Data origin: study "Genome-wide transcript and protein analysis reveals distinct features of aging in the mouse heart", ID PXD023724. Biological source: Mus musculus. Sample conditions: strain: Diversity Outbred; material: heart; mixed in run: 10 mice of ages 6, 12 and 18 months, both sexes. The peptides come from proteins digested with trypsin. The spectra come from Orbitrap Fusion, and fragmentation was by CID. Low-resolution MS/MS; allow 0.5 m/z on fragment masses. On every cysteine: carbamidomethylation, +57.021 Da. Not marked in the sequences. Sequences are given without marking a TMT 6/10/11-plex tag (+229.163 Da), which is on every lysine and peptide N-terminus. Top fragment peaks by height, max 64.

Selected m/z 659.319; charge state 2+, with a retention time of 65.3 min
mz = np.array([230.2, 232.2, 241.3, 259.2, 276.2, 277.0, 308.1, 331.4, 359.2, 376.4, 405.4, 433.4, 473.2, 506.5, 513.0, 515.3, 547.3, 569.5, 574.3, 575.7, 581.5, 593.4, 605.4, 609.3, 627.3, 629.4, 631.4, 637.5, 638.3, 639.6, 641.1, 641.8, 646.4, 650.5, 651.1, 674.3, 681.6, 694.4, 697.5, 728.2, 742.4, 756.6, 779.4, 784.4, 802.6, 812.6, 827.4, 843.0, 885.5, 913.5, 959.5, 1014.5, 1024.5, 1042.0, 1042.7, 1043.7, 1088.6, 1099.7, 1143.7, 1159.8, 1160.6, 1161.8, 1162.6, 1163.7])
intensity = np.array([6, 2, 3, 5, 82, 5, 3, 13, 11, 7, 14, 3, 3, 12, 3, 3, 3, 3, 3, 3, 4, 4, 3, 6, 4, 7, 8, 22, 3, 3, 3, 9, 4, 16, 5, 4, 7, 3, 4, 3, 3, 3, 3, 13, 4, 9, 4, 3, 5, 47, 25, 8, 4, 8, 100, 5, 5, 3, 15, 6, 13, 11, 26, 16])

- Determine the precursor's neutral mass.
  (m/z − 1.00728) × 2 = 1316.623 Da.

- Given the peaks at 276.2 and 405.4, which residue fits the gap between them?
  The peaks are 129.2 apart, matching glutamate (E) with residue mass 129.0.

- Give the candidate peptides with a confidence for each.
  EFMFEETR, probability 99%

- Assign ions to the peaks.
  1042.7 b6, 276.2 y2, 913.5 b5, 959.5 y7, 637.5 b3, 650.5 parent-H2O++, 1143.7 b7, 405.4 y3, 784.4 b4, 331.4 a1, 506.5 b2, 359.2 b1, 812.6 y6, 681.6 y5, 609.3 a3, 1043.7 b6 isotope, 1024.5 b6-H2O, 638.3 b3 isotope

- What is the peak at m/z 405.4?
  It is y3 at m/z 405.4: the last 3 residues (ETR), charge 1+.